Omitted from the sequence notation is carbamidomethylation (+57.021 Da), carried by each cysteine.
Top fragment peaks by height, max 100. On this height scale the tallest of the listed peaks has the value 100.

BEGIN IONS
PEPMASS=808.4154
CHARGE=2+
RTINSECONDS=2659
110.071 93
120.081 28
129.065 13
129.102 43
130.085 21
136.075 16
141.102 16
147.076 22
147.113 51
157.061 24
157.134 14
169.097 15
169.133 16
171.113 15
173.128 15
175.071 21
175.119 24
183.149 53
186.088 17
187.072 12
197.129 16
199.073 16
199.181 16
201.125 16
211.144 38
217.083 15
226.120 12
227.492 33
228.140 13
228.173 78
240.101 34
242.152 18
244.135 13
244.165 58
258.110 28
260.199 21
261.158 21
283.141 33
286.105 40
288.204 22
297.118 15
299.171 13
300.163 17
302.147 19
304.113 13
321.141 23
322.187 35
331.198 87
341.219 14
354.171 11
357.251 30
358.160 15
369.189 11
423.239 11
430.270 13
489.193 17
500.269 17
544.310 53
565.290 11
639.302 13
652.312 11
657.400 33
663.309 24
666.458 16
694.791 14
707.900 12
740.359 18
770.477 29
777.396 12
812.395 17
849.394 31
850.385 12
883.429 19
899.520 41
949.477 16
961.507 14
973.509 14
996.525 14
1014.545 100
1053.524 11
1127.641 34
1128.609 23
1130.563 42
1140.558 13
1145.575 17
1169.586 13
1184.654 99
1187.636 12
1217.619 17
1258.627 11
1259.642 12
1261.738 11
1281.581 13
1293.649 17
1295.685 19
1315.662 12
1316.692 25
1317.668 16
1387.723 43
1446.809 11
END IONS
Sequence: SSEQGLDELINVSPK 0.99
Elemental formula: C68H114N18O27 | Calculated mass: 1614.8101 Da | Matched intensity: 36% | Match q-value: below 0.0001 | Source protein: Sciellin (SCEL, A0A3Q1LGF4)
Ion assignments: {"129.102": "y1-H2O", "130.085": "y1-NH3", "147.076": "a2", "147.113": "y1", "157.061": "b2-H2O", "175.071": "b2", "244.165": "y2", "286.105": "b3-H2O", "299.171": "int(QGL)", "304.113": "b3", "331.198": "y3", "341.219": "int(LIN)", "358.160": "int(LDE)", "430.270": "y4", "489.193": "b5", "544.310": "y5", "657.400": "y6", "770.477": "y7", "899.520": "y8", "996.525": "y9-H2O", "1014.545": "y9", "1127.641": "y10", "1184.654": "y11", "1295.685": "y12-NH3"}

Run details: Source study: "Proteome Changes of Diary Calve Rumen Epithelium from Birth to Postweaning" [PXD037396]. Taxonomy: Bos taurus. Recorded for this sample: strain: Holstein; material: rumen epithelium. Proteolytic enzyme: trypsin. The spectra come from Q Exactive HF, and fragmentation was by HCD.